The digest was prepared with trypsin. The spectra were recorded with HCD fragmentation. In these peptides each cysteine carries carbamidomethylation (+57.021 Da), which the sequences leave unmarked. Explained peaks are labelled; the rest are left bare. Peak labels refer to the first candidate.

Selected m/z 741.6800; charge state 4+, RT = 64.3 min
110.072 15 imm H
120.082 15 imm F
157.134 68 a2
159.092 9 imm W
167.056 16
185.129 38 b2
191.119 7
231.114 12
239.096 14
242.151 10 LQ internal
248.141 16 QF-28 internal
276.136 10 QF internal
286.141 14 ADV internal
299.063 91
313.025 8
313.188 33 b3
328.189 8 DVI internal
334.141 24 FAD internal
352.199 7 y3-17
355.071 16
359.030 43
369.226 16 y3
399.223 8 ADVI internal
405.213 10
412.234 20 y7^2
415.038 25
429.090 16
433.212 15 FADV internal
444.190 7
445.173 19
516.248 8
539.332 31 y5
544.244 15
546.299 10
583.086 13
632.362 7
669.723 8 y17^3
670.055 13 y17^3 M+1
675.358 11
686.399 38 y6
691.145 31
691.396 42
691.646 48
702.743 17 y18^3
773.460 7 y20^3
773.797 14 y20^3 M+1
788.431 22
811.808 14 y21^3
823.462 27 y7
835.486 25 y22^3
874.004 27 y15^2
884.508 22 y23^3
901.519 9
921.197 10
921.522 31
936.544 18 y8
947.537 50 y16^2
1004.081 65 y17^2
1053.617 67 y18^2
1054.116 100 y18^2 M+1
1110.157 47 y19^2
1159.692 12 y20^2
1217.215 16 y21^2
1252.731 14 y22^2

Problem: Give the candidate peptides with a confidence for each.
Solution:
- ALQFADVIVLFGARLNWILHFGLPPR (0.99)